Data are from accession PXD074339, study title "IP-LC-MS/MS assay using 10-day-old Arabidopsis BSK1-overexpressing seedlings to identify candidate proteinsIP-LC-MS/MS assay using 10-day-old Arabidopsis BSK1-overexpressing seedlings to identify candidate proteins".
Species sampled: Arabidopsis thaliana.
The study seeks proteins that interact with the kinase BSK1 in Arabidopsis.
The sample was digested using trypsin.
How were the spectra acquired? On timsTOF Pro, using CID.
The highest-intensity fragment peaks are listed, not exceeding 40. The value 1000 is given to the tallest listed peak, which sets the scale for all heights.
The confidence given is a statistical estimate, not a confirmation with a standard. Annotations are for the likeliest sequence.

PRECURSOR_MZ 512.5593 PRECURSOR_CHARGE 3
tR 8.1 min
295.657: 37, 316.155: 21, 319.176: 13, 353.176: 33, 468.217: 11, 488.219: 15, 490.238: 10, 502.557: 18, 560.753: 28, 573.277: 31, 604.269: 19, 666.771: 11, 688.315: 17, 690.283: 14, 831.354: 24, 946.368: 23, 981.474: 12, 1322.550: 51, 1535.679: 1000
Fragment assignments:
y5++	295.657
y3+	319.176
y6++	353.176
y10++	560.753
y5-NH3+	573.277
y11++	604.269
y6-NH3+	688.315
b8+	831.354
b9+	946.368
y12+	1322.550
precursor+	1535.679
Leading candidate: GRDSWGGDDDRGSR - 90%
PTMs: none
Elemental formula: C59H90N24O25
Calculated mass: 1534.6509 Da
Precursor error: +3.4 ppm
Backbone bonds with an ion: 6 of 13
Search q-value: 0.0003
Neutral mass: 1534.656 Da